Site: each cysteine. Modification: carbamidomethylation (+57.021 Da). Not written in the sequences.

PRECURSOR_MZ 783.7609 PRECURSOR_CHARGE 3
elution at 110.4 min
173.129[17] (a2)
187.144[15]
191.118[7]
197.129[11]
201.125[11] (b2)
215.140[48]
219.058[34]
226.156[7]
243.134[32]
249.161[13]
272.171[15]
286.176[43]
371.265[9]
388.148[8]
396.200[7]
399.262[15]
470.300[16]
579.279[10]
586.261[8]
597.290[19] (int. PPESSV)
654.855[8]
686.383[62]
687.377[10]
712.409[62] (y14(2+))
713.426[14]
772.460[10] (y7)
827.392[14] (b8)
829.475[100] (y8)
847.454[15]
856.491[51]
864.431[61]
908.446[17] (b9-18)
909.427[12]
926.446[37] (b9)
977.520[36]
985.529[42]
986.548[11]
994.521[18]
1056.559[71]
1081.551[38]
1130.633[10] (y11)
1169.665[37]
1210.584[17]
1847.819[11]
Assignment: TVEPPESSVPPVTSIGIDNLGLK
Estimated confidence: 0.90
Explained intensity: 27%; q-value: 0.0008; Residues whose order the peaks leave open: T1-V2, E3-S8, P10-V12, T13-I15, I17-K23
Likely interfering peptide: TIAIIAEGIPEALTR/2 at m/z 784.46, with 215.140: b2, 286.176: b3, 399.262: b4, 686.383: y6, 856.491: y8, 985.529: y9

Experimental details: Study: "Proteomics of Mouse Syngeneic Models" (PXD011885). This sample is of Mus musculus origin. Experimental condition: strain: A20; tumor type: B cell lymphoma; extract: membrane-enriched fraction. Proteins were subjected to digestion with trypsin. Instrument used: Q Exactive. Fragmentation used: HCD.